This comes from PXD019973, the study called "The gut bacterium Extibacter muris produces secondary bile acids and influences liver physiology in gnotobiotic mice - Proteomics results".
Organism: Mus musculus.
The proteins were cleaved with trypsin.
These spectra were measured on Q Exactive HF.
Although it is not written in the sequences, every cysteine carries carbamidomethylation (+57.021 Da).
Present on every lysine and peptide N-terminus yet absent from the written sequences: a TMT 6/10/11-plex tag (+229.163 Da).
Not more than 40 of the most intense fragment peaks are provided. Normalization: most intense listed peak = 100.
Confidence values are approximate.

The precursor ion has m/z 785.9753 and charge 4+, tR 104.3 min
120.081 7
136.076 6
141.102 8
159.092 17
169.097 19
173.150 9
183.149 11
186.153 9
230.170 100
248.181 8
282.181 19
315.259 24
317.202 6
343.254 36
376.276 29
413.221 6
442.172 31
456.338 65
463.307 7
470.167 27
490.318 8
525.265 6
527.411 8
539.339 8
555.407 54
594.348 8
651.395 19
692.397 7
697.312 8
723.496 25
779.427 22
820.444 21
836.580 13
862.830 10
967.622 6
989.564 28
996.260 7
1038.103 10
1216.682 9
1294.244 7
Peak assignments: 376.276 y1 +K; 463.307 y2 +S; 594.348 y3 +M; 820.444 y5 +PE; 651.395 y9 2+; 1038.103 y14 2+; 692.397 y14 3+; 862.830 y19 3+; 343.254 b1 +I; 456.338 b2 +L; 555.407 b3 +V; 723.496 b5 +PA; 836.580 b6 +L; 967.622 b7 +M; 315.259 a1; 527.411 a3; 141.102 internal-PA-CO; 169.097 internal-PA; 282.181 internal-PAL; 413.221 internal-PALM; 230.170 intact tag
ID: ILVPALMVTAEKDIVLRPEMSK (secure)
Mods: only the fixed ones | Mass error: +1.1 ppm | Bond coverage: 12 of 21 | From protein: Bifunctional epoxide hydrolase 2 (Ephx2, P34914) | Position in protein: 483-504 | Residues the ladder does not order: P4-A5, T9-D13, I14-R17, P18-E19